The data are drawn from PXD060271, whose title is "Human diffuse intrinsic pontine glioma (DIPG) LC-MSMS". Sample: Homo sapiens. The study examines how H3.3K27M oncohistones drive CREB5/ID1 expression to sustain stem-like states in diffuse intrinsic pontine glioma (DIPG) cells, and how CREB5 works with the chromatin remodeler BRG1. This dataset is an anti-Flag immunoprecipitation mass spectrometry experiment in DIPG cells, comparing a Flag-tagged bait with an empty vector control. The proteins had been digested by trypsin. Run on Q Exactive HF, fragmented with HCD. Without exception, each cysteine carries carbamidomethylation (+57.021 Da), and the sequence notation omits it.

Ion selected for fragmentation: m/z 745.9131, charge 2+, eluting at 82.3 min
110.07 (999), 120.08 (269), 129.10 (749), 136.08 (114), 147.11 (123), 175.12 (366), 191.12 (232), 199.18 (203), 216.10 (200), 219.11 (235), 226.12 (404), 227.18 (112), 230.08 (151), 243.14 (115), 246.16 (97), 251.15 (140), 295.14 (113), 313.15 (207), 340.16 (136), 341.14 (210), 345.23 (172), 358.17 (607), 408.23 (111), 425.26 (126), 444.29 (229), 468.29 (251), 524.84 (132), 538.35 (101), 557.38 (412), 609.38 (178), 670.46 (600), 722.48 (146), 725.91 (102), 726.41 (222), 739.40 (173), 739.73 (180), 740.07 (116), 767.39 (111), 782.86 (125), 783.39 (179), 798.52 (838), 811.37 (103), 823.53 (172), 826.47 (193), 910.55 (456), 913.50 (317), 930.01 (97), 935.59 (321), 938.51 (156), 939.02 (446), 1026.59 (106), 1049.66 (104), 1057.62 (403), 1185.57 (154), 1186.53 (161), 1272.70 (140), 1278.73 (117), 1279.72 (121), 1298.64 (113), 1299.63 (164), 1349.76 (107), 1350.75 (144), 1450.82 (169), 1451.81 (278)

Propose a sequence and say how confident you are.
AFSQFSTLALHLR 99%

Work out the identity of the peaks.
imm H (110.07), imm F (120.08), y1 (175.12), a2 (191.12), b2 (219.11), y3 (425.26), y4 (538.35), y5 (609.38), y8 (910.55), y9 (1057.62), y11 (1272.70)

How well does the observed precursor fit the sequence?
Against the calculated m/z of 745.9094, the error is +5.0 ppm.

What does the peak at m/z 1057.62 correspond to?
m/z 1057.62 = y9; the last 9 residues (FSTLALHLR), charge 1+.